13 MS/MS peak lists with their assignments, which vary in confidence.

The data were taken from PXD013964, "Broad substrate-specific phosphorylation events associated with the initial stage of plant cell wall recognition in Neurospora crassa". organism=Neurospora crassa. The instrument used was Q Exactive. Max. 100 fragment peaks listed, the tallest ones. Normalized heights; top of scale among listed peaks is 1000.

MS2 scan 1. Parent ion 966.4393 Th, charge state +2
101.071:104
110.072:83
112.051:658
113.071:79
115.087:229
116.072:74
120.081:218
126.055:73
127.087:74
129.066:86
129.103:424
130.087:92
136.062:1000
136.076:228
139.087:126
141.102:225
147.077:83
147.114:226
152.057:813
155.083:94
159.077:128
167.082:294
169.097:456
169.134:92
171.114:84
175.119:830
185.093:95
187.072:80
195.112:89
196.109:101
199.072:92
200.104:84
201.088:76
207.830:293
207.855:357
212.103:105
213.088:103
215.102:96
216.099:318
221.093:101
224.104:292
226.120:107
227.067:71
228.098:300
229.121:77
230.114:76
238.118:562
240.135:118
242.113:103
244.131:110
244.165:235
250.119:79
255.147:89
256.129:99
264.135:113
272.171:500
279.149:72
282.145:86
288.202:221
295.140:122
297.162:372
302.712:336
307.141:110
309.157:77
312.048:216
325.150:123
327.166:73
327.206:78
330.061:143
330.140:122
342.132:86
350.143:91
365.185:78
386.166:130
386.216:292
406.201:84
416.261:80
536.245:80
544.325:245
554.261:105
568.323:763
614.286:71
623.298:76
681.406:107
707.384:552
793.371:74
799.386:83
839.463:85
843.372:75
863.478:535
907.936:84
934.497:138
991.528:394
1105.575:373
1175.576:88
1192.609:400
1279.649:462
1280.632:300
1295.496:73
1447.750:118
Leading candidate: none found

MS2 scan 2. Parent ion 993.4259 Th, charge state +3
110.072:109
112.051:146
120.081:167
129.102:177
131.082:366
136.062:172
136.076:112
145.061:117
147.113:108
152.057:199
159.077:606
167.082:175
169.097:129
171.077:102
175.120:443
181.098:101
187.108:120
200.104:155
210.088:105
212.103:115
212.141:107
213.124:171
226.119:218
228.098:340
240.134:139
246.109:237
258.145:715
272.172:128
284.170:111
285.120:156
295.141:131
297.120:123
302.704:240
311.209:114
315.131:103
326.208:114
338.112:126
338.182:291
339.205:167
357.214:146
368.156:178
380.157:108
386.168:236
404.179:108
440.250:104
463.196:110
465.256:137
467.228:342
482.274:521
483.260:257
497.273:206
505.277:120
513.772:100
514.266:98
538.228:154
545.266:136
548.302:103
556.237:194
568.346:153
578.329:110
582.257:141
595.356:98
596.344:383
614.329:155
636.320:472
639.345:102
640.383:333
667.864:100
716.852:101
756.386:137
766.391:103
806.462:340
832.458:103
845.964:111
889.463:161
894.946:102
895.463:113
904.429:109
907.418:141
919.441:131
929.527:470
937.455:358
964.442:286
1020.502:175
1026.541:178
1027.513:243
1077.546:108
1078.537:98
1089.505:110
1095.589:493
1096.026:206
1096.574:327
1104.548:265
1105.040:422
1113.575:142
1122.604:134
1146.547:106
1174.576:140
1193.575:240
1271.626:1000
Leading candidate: unassigned

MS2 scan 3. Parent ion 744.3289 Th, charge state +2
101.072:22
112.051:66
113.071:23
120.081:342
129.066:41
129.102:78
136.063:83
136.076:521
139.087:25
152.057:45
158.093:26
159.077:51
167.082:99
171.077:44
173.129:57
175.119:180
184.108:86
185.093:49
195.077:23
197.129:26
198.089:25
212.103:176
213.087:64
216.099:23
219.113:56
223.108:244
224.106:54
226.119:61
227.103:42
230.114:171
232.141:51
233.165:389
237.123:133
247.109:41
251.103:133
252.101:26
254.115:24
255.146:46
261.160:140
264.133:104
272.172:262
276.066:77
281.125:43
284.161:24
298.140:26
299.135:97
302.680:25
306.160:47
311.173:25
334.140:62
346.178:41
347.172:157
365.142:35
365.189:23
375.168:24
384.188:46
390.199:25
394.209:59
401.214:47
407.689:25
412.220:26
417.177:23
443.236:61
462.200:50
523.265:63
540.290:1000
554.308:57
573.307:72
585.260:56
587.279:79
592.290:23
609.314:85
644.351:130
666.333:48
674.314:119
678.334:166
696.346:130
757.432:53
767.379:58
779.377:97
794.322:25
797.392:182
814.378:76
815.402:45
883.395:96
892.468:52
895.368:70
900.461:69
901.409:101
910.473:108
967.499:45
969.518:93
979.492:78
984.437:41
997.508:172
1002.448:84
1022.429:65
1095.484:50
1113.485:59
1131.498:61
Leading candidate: AGTYSLTSS(ph)PPNGR (90%); AGTYSLTS(ph)SPPNGR (5%)
Fragment matches (best match): 540.290 = y5, 136.076 = Imm-Y, 797.392 = y8-H3PO4, 175.119 = y1, 212.103 = b3-H2O, 997.508 = y10-H3PO4, 230.114 = b3, 696.346 = y7-H3PO4, 910.473 = y9-H3PO4, 609.314 = y6-H3PO4, 895.368 = y8, 523.265 = y5-NH3, 443.236 = y4, 232.141 = y2, 1095.484 = y10, 462.200 = b5-H2O, 129.066 = b2, 158.093 = y1-NH3, 794.322 = y7, 375.168 = b4-H2O, 101.072 = a2

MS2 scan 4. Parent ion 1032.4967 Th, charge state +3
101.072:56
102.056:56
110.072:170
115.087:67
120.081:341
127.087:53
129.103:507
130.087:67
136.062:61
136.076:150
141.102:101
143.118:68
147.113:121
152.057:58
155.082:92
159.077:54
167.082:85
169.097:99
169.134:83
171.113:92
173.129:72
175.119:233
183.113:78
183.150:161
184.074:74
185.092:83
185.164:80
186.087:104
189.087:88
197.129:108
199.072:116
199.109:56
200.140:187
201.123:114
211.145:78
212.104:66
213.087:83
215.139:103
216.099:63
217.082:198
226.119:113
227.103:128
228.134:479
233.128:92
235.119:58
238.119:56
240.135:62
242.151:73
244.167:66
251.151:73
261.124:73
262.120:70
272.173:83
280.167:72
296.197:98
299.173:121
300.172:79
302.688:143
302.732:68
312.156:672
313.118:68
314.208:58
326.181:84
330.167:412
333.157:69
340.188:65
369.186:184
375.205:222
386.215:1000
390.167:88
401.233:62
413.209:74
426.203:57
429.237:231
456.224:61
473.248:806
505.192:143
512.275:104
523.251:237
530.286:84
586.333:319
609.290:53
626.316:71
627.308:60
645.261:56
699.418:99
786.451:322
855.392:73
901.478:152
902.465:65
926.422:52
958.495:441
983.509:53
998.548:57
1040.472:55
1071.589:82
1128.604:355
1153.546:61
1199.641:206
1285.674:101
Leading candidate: no peptide assigned

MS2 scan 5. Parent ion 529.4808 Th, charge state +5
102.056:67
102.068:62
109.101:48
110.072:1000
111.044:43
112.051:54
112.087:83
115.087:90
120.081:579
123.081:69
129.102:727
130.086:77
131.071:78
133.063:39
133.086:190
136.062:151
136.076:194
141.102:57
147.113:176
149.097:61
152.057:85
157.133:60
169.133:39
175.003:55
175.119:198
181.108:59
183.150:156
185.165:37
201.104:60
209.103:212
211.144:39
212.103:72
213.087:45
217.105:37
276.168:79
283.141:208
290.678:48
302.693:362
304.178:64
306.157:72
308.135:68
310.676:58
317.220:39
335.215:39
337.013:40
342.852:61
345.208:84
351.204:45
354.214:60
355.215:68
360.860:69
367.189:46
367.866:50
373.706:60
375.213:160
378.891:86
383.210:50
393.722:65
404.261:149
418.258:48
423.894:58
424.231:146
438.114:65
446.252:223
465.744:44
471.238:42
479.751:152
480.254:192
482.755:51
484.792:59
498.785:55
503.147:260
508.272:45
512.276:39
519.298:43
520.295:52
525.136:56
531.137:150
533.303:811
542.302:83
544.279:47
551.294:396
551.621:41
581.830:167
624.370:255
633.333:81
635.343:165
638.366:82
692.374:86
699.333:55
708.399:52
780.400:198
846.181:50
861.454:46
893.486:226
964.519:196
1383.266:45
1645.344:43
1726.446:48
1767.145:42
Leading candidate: RFAAPSRPLS(ph)PLPAHALFNDKTR picked at isotope +1 (98%)
Fragment matches: 110.072 = Imm-H, 533.303 = b10-H3PO4++, 120.081 = Imm-F, 551.294 = y9++, 893.486 = y7, 446.252 = b4, 209.103 = int(AH), 175.119 = y1, 780.400 = y6, 964.519 = y8, 581.830 = b11-H3PO4++, 635.343 = y11++, 375.213 = b3, 183.150 = int(PL-CO), 404.261 = y3, 424.231 = y11+++ 13C, 112.087 = Imm-R-NH3, 638.366 = b12-H3PO4++, 633.333 = y5, 276.168 = y2, 306.157 = int(PAH), 393.722 = b7++, 304.178 = b2, 181.108 = int(AH-CO), 423.894 = y11+++, 498.785 = b9++, 367.866 = y9+++, 418.258 = a4, 211.144 = int(PL)

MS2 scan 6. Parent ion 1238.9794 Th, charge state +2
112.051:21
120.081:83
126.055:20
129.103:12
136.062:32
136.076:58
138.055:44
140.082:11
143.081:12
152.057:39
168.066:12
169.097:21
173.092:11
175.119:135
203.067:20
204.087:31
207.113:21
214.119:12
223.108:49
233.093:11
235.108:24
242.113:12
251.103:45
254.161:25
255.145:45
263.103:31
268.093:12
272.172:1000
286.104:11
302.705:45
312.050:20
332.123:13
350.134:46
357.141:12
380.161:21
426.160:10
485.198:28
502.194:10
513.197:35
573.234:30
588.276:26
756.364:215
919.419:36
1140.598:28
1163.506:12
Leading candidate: not identified

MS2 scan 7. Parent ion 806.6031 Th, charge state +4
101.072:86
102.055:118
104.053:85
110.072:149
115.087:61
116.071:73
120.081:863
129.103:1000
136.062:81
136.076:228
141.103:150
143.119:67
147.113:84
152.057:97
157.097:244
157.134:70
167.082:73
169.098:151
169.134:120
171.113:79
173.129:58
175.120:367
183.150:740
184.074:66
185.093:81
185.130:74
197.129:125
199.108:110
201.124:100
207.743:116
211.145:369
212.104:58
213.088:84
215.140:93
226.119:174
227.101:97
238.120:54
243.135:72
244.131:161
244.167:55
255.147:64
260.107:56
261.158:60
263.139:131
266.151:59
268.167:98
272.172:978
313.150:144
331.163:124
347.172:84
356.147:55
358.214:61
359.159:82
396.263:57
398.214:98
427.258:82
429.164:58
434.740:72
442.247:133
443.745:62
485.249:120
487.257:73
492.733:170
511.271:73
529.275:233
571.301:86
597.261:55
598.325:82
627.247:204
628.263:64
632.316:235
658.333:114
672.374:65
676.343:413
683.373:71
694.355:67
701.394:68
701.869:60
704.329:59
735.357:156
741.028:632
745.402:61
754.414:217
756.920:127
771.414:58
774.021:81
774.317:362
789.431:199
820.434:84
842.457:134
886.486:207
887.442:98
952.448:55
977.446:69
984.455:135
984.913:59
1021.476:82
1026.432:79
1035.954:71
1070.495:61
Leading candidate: none found

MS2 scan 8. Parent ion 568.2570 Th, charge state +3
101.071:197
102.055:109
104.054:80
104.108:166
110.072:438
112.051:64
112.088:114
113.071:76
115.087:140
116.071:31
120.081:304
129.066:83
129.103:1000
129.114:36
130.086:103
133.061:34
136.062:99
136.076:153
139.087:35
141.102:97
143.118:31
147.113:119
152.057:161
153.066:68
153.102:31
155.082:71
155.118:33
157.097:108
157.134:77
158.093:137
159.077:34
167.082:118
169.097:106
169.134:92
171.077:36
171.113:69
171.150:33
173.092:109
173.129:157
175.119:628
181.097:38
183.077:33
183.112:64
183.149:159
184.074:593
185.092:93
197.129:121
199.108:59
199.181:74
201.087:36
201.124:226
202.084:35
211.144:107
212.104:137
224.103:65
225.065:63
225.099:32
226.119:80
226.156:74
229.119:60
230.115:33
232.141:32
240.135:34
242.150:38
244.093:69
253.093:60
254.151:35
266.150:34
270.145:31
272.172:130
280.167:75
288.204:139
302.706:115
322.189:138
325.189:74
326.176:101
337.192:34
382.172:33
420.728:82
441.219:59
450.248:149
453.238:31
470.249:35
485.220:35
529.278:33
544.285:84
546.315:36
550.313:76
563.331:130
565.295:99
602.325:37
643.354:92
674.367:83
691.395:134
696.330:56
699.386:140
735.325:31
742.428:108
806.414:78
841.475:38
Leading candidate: AGTLC(cam)S(ph)NLDQIQFR (70%); AGT(ph)LC(cam)SNLDQIQFR (30%)
Fragment matches (best match): 175.119 = y1, 120.081 = Imm-F, 101.071 = a2, 450.248 = y3, 322.189 = y2, 158.093 = y1-NH3, 212.104 = b3-H2O, 691.395 = y5, 563.331 = y4, 112.088 = Imm-R-NH3, 129.066 = b2, 674.367 = y5-NH3, 806.414 = y6, 325.189 = b4-H2O, 129.114 = Imm-R, 485.220 = b5-H2O, 230.115 = b3

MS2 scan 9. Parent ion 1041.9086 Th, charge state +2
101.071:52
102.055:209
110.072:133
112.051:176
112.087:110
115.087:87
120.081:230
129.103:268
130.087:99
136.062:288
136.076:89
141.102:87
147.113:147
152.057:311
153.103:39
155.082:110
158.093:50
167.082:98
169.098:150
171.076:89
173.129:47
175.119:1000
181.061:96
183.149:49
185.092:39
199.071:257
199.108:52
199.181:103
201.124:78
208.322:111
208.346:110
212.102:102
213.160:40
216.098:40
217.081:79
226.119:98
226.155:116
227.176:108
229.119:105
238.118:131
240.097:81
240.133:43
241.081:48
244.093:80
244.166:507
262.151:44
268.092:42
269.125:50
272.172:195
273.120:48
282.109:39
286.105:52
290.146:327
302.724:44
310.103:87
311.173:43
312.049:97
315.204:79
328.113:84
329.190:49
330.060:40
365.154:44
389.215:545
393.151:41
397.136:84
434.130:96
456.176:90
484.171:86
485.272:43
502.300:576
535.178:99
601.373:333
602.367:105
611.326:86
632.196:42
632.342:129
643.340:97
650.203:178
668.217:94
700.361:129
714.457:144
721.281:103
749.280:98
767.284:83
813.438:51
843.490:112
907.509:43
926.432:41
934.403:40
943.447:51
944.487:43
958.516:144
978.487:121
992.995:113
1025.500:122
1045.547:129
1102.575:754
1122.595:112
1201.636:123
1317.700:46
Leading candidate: ESES(ph)S(ph)SDVGSDEIVIVDR (40%); ESES(ph)SS(ph)DVGSDEIVIVDR (20%); ESESS(ph)S(ph)DVGSDEIVIVDR (20%); ES(ph)ESS(ph)SDVGSDEIVIVDR (5%)
Fragment matches (best match): 175.119 = y1, 1102.575 = y10, 502.300 = y4, 389.215 = y3, 601.373 = y5, 290.146 = y2, 199.071 = b2-H2O, 102.055 = a1, 714.457 = y6, 958.516 = y8, 1045.547 = y9, 1201.636 = y11, 843.490 = y7, 112.087 = Imm-R-NH3, 602.367 = y5 13C, 328.113 = b3-H2O, 217.081 = b2, 158.093 = y1-NH3, 273.120 = y2-NH3, 485.272 = y4-NH3

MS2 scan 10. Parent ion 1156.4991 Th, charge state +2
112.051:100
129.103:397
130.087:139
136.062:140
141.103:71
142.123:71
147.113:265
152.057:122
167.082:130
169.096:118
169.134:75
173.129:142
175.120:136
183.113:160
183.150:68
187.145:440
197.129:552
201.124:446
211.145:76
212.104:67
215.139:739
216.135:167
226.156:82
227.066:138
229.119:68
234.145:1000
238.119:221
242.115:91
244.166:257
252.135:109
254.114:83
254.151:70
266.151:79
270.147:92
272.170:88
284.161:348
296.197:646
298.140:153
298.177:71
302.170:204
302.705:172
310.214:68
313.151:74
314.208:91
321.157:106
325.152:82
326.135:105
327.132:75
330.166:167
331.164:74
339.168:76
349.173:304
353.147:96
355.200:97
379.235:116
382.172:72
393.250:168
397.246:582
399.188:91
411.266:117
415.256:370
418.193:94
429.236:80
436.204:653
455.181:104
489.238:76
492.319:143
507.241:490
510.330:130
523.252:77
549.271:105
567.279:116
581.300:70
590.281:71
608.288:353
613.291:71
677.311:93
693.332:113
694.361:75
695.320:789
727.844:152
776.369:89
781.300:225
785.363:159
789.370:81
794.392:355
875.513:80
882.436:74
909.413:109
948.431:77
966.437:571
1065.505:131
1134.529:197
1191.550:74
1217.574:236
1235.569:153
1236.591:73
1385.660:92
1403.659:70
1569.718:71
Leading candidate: no confident match

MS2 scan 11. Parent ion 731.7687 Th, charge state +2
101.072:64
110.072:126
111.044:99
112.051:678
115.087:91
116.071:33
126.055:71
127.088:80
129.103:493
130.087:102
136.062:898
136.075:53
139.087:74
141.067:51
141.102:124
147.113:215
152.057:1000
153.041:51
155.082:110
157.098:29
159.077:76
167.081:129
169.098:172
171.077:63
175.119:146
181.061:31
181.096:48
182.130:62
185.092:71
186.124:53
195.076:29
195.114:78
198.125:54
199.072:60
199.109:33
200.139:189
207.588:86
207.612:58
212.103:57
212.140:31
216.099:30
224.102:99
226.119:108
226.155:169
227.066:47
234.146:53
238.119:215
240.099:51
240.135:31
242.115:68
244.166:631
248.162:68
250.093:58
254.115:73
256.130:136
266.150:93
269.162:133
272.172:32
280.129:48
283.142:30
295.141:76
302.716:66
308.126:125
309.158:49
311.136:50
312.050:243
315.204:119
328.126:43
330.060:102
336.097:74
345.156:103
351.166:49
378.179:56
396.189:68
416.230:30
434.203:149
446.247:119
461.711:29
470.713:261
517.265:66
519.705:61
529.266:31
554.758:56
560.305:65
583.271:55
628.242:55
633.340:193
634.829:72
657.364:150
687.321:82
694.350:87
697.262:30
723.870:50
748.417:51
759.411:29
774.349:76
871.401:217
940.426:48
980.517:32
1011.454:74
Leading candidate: TGPAS(ph)PSGS(ph)DMAPK (60%); TGPAS(ph)PS(ph)GSDMAPK (35%)
Fragment matches (best match): 244.166 = y2, 129.103 = y1-H2O, 871.401 = y9-H3PO4, 147.113 = y1, 238.119 = b3-H2O, 226.155 = y2-H2O, 256.130 = b3, 446.247 = y4, 315.204 = y3, 130.087 = y1-NH3, 687.321 = y7-H3PO4, 159.077 = b2, 774.349 = y8-H3PO4, 396.189 = b5-H3PO4, 519.705 = y10-H3PO4++, 141.067 = b2-H2O, 309.158 = b4-H2O

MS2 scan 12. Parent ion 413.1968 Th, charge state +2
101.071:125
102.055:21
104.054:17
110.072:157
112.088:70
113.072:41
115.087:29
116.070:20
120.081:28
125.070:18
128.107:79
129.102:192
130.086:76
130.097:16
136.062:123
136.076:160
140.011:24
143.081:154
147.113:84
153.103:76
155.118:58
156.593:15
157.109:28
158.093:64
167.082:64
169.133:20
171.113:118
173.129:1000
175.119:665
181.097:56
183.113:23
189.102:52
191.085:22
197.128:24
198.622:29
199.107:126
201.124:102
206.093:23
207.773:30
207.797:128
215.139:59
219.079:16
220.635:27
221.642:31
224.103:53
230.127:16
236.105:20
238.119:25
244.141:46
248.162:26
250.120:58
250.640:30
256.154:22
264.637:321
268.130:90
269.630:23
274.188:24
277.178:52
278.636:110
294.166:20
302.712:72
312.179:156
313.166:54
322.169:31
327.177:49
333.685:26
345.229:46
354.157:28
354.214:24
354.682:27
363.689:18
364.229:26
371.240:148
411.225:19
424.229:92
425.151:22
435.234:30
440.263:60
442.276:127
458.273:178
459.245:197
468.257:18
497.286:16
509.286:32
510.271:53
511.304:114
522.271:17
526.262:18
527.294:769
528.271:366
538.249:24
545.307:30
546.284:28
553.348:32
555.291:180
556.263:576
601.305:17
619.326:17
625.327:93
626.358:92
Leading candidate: TVSS(ph)PVR (75%); TVS(ph)SPVR (20%)
Fragment matches (best match): 173.129 = a2, 527.294 = y5-H3PO4, 175.119 = y1, 371.240 = y3, 201.124 = b2, 626.358 = y6-H3PO4, 112.088 = Imm-R-NH3, 158.093 = y1-NH3, 440.263 = y4-H3PO4, 354.157 = y6-NH3++, 157.109 = y1-H2O, 220.635 = y4-H3PO4++, 274.188 = y2, 354.214 = y3-NH3, 183.113 = b2-H2O

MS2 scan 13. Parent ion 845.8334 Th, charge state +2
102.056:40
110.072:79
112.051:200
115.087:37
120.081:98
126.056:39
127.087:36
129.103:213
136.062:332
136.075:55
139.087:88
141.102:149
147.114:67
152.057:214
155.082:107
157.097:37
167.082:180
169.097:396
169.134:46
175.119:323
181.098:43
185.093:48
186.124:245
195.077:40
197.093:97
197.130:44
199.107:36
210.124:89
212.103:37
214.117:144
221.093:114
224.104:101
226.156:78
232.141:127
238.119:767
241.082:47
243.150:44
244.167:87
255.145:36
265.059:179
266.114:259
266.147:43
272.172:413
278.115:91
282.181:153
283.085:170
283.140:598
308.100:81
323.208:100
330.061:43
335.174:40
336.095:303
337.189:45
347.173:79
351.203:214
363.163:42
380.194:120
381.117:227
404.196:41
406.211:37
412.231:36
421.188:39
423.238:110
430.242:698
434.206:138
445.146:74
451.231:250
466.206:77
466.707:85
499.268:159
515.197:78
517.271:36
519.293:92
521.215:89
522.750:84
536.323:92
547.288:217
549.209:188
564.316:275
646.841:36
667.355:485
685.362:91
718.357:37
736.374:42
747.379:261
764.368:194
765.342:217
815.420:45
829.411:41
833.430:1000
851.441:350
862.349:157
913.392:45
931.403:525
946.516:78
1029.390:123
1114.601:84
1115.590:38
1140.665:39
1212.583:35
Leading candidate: NVS(ph)PALPS(ph)PAS(ph)PTGR (99%)
Fragment matches: 430.242 = y4, 283.140 = b3-H3PO4, 931.403 = y9-H3PO4, 667.355 = y7-H3PO4, 175.119 = y1, 336.095 = int(S(ph)PA), 564.316 = b6-H3PO4, 451.231 = b5-H3PO4, 186.124 = a2, 381.117 = b3, 765.342 = y7, 549.209 = b5, 499.268 = y5-H3PO4, 282.181 = int(PAL), 214.117 = b2, 232.141 = y2, 1029.390 = y9, 380.194 = b4-H3PO4, 197.093 = b2-NH3, 521.215 = a5, 466.707 = y9-H3PO4++ 13C, 522.750 = y10-H3PO4++, 515.197 = y9++, 466.206 = y9-H3PO4++, 412.231 = y4-H2O, 1212.583 = y12-H3PO4